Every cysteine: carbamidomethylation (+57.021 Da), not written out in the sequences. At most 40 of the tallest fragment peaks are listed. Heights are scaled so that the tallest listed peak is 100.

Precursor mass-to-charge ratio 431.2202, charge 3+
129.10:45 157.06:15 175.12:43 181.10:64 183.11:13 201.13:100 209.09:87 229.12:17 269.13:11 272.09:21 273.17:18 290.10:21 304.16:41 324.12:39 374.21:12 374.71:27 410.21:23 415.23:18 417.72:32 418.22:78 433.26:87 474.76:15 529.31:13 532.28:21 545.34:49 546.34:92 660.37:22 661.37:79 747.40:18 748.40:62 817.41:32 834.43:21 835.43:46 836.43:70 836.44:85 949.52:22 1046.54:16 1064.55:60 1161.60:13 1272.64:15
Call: DIDLSSEKTQR (99%)
Modified residues: none; Chemical formula: C52H90N16O22; Precursor error: -2.2 ppm; Cleavages seen: 6 of 10; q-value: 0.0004; Species: Mus musculus
Peak assignments:
175.12 → y(1)
201.13 → a(2)
229.12 → b(2)
374.71 → y(6)(2+)
418.22 → y(7)(2+)
474.76 → y(8)(2+)
532.28 → y(9)(2+)
661.37 → y(5)
748.40 → y(6)
817.41 → y(7)-18
835.43 → y(7)
1046.54 → y(9)-17

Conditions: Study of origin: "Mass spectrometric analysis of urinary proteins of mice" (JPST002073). Biological source: Mus musculus. Mouse urinary proteins analysed by semiquantitative LC-MS/MS on a TripleTOF 5600. Sample conditions: material: urine. Proteins were cut into peptides with trypsin. Acquired on TripleTOF 5600.